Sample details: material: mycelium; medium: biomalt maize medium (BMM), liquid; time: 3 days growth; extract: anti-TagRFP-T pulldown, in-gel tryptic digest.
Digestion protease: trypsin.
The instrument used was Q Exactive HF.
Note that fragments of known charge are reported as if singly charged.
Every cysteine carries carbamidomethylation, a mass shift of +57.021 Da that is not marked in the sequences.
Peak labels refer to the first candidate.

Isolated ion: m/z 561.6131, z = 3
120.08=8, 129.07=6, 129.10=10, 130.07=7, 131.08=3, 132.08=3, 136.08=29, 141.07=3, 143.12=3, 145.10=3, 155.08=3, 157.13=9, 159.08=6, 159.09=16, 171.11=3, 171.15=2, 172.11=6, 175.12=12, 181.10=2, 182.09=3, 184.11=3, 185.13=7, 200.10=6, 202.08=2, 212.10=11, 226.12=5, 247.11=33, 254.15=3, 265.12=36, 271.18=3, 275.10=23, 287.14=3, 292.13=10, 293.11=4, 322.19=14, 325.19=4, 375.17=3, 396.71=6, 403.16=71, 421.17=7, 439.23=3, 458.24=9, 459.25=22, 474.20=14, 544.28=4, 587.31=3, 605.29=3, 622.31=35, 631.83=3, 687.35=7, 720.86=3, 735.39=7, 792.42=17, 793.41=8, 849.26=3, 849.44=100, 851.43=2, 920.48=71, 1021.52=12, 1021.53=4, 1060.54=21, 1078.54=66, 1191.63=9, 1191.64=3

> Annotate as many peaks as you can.
immonium F 120.08
internal AG 129.07
internal GT-CO 131.08
immonium Y 136.08
internal GT-H2O 141.07
internal LG-CO 143.12
internal AL-CO 157.13
internal GT 159.08
internal LG 171.11
internal QA-CO 172.11
y1 175.12
internal AL 185.13
internal QA 200.10
a2 265.12
b2-H2O 275.10
internal GTAG 287.14
internal YQ 292.13
b2 293.11
y2 322.19
y6++ 396.71
b3-H2O 403.16
b3 421.17
y3 459.25
b4-H2O 474.20
y11-H2O++ 587.31
b5 605.29
y4 622.31
y12++ 631.83
y13-NH3++ 687.35
y5 735.39
y6 792.42
y7 849.44
y8 920.48
y9 1021.52
y10-H2O 1060.54
y10 1078.54
y11 1191.63

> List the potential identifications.
1. EYQALGTAGGLYHFR (99%)

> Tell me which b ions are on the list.
b2, b3 and b5.

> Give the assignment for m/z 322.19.
It is y2 at m/z 322.19: the last 2 residues (FR), charge 1+.

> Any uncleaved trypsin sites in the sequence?
No missed cleavages.

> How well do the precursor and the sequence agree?
The calculated value is m/z 561.6144, and the resulting error is -2.2 ppm.